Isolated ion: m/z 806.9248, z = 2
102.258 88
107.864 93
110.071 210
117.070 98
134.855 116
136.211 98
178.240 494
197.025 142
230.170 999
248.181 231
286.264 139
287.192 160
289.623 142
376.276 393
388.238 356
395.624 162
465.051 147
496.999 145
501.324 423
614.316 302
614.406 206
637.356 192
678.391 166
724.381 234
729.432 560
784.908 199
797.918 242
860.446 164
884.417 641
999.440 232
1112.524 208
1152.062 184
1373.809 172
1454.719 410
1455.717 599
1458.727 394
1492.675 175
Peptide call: [TMT6plex]-GTILDC[Carbamidomethyl]STC[Carbamidomethyl]K[TMT6plex] - 99%
Chemical formula: C61[13C]8H119N15[15N]2O22S2
Monoisotopic mass: 1611.8366 Da
Explained intensity: 49%
Bonds covered: 8 of 9
Source protein: VWFA domain-containing protein (ITGA1, A0ABI7XSL0)
Organism: Felis catus
Stretches of unproven order: T8-C9
Labelled peaks:
102.258 88 n/a
107.864 93 n/a
110.071 210 n/a
117.070 98 n/a
134.855 116 n/a
136.211 98 n/a
178.240 494 n/a
197.025 142 n/a
230.170 999 tag ion
248.181 231 n/a
286.264 139 n/a
287.192 160 b1
289.623 142 n/a
376.276 393 y1
388.238 356 b2
395.624 162 n/a
465.051 147 n/a
496.999 145 n/a
501.324 423 b3
614.316 302 n/a
614.406 206 b4
637.356 192 y3
678.391 166 n/a
724.381 234 y4
729.432 560 b5
784.908 199 n/a
797.918 242 p-H2O^2+
860.446 164 n/a
884.417 641 y5
999.440 232 y6
1112.524 208 y7
1152.062 184 n/a
1373.809 172 n/a
1454.719 410 n/a
1455.717 599 n/a
1458.727 394 n/a
1492.675 175 n/a

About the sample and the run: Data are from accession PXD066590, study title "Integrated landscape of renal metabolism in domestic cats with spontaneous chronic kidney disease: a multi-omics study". Organism of origin: Felis catus. Conditions of this sample: material: kidney cortex. Digestion: trypsin. MS/MS acquired on Orbitrap Fusion Lumos.